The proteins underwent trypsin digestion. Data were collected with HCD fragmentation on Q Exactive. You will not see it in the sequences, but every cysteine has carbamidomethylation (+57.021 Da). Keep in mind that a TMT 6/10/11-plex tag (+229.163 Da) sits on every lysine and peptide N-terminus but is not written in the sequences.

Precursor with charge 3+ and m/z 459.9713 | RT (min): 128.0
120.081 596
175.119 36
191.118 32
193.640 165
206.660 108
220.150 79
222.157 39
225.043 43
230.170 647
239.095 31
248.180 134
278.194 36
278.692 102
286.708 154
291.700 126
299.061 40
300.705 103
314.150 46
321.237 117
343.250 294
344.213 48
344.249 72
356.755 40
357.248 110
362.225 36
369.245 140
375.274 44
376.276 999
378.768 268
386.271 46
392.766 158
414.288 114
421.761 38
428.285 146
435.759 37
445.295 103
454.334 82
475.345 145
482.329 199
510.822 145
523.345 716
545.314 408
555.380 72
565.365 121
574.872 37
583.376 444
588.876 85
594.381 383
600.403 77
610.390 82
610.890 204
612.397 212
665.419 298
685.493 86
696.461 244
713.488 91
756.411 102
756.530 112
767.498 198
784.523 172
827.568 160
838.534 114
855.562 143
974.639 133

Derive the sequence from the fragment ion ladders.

The precursor ion at m/z 459.9713 carries charge 3+, so its neutral mass is 1376.892 Da.

y series | from C-terminus | start H2O + H+ (19.018):
y1 376.276: +357.258 = K(+229.16)
y2 523.345: +147.069 = F
y3 594.381: +71.036 = A
y4 665.419: +71.038 = A
From: last y ion; to: whole peptide (MH+); difference: 712.48 = residues left unassigned

b series from the N-terminal end, starting value H+ (1.007):
b1 386.271: +385.264 = R with the terminal +229.16
b3 600.403: +214.132 = possibly L/I + T
b4 713.488: +113.085 = L/I
b5 784.523: +71.035 = A
b6 855.562: +71.039 = A
Whole peptide (MH+, less water) minus the last b ion: 504.33 = possibly F + K(+229.16)

Sequence with mass gaps: R{214.132}LAAFK. Leu and Ile weigh the same, so both are written L.

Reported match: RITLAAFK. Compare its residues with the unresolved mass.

214.132 = IT (calculated 214.132)
Whole peptide: calculated 1376.891 Da, measured 1376.892.

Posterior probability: 99%
Labelled peaks: imm. F (120.08), b1^2 (193.64), whole tag (230.17), b3-H2O^2 (291.70), b3^2 (300.71), b4^2 (357.25), y1 (376.28), b1 (386.27), b5^2 (392.77), b6^2 (428.29), b2-NH3 (482.33), y2 (523.35), b3-NH3 (583.38), y3 (594.38), b3 (600.40), y4 (665.42), a4 (685.49), b4-NH3 (696.46), b4 (713.49), a5 (756.53), b5-NH3 (767.50), b5 (784.52), a6 (827.57), b6-NH3 (838.53), b6 (855.56)